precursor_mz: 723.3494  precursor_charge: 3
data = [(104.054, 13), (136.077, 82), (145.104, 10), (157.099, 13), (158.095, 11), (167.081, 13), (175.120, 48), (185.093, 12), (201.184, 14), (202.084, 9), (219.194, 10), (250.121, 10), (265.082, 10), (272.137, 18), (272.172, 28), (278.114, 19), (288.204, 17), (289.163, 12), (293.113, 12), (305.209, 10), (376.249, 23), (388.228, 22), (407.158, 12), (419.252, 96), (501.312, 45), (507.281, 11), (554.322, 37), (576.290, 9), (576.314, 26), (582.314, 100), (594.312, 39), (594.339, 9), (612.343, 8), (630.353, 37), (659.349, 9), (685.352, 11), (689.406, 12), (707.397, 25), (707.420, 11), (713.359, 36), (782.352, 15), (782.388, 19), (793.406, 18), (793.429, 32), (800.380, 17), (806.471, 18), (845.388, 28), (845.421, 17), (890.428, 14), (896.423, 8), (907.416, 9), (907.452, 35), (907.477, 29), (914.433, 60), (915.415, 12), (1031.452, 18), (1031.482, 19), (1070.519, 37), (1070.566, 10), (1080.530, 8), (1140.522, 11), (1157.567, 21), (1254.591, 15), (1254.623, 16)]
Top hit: (itraq8)-NYMSNPSYNYEIVNR (confidence 99%)
Modified residues: an iTRAQ 8-plex tag on the N-terminus | Calculated monoisotopic mass: 2167.0311 Da | Precursor mass error: -2.2 ppm | Matched intensity: 64% | Bond coverage: 14 of 14 | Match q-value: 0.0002 | Taxon: Felis catus | Residues the ladder does not order: none
What each peak is: M immonium at 104.054 | Y immonium at 136.077 | y(1)-17 at 158.095 | internal-PS-18 at 167.081 | y(1) at 175.120 | internal-PS at 185.093 | y(2)-17 at 272.137 | internal-YN at 278.114 | y(2) at 289.163 | internal-YE at 293.113 | intact tag at 305.209 | y(3) at 388.228 | b(1) at 419.252 | y(4) at 501.312 | a(2) at 554.322 | b(2) at 582.314 | y(5)-18 at 612.343 | y(5) at 630.353 | a(3) at 685.352 | b(3) at 713.359 | b(4)-18 at 782.388 | y(6) at 793.429 | b(4) at 800.380 | y(7)-17 at 890.428 | b(5)-18 at 896.423 | y(7) at 907.452 | b(5) at 914.433 | y(8) at 1070.519 | b(7)-18 at 1080.530 | y(9)-17 at 1140.522 | y(9) at 1157.567 | y(10) at 1254.623

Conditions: The specimen is from Felis catus. Enzymatic digestion was performed using trypsin. Instrument for these spectra: TripleTOF 5600.